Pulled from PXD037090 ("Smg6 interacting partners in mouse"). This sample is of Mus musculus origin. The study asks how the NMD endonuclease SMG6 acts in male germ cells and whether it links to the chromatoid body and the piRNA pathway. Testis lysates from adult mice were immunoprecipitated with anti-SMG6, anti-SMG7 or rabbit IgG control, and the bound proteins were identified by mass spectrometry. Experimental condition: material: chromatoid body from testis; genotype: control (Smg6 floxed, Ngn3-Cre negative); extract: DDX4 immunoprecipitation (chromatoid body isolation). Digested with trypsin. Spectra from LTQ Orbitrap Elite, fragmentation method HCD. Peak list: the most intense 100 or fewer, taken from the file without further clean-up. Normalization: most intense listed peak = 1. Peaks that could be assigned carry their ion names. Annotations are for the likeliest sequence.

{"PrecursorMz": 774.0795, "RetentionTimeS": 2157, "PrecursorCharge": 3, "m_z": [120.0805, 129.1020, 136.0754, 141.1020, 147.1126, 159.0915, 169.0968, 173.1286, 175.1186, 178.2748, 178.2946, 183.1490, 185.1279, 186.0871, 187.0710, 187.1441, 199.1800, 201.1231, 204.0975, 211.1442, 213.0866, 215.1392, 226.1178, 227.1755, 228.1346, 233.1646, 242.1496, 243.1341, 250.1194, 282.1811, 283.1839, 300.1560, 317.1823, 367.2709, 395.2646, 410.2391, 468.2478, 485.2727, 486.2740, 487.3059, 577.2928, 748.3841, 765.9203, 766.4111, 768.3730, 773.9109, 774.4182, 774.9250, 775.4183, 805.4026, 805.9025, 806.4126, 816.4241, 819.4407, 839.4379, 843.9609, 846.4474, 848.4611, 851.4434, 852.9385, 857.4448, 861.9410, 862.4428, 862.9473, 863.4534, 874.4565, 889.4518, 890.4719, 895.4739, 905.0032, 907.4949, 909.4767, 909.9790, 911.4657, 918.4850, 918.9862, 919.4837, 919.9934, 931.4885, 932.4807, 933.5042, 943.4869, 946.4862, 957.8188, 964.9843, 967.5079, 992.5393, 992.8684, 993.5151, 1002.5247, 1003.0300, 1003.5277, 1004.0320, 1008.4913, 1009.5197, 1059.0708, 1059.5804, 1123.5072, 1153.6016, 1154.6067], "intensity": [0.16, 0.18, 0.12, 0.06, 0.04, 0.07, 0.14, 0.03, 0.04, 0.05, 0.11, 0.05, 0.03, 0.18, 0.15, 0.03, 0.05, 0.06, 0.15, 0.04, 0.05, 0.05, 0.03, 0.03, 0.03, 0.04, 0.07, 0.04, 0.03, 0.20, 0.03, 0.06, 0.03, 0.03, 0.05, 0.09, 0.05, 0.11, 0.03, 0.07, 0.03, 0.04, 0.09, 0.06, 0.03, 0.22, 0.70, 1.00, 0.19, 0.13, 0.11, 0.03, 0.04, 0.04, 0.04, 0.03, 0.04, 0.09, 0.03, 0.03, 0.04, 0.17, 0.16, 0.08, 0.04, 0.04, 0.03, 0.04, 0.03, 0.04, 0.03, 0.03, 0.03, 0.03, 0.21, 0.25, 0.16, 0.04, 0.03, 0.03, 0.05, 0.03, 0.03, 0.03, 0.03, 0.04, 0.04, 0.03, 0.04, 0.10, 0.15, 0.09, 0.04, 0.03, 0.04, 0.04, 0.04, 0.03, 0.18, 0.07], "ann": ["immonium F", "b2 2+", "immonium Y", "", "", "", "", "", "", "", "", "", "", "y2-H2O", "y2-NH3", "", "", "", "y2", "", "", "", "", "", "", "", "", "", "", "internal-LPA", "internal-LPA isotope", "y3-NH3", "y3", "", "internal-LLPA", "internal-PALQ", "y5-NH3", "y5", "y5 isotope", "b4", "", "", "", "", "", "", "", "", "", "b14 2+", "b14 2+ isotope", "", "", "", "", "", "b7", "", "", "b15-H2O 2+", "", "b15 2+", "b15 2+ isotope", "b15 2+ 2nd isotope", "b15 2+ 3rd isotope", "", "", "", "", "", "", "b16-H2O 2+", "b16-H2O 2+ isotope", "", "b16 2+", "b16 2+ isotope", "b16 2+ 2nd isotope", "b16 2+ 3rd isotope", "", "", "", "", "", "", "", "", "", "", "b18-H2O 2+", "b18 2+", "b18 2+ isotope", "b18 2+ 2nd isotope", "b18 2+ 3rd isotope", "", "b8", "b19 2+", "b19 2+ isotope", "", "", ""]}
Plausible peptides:
1) KKMVPDFYVDSIADLLPALQG: 90%
Mods: none | Molecular formula: C107H170N24O31S | Theoretical neutral mass: 2319.2185 Da | Backbone bonds with an ion: 9 of 20 | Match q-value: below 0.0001 | Residues the ladder does not order: M3-V4, P5-F7, V9-D14, P17-A18, Q20-G21